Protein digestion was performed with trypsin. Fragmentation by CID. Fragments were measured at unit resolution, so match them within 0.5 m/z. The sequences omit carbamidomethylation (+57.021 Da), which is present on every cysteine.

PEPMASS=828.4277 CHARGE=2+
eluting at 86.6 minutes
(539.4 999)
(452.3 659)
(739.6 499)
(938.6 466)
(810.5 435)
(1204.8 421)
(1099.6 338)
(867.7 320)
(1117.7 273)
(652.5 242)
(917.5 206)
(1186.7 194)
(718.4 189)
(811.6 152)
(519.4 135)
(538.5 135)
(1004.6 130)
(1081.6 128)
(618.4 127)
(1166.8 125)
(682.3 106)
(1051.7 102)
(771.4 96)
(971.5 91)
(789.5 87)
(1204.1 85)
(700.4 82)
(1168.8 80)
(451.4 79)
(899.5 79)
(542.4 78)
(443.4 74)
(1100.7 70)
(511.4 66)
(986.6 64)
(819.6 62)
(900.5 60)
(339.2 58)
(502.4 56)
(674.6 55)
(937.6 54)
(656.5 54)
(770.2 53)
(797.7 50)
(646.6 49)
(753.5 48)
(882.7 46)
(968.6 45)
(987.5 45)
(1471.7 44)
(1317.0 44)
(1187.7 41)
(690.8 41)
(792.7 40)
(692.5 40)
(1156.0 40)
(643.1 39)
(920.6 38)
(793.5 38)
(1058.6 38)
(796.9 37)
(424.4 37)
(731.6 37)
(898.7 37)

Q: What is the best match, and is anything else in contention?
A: GTTTEDIAQSISPGLR[+10.0083]
Conf.: 99%
Close rivals: none in contention

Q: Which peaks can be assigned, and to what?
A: 539.4 -> y5; 452.3 -> y4; 739.6 -> y7; 938.6 -> y9; 1204.8 -> b12; 1099.6 -> b11-18; 867.7 -> y8; 1117.7 -> b11; 652.5 -> y6; 917.5 -> b9; 1186.7 -> b12-18; 718.4 -> b7; 1004.6 -> b10; 1166.8 -> y11; 1051.7 -> y10; 771.4 -> b8-18; 789.5 -> b8; 700.4 -> b7-18; 899.5 -> b9-18; 986.6 -> b10-18; 819.6 -> precursor-18^2+; 1471.7 -> b15; 920.6 -> y9-18

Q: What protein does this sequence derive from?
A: Threonine--tRNA ligase (thrS, A6QHL6), residues 19 to 34.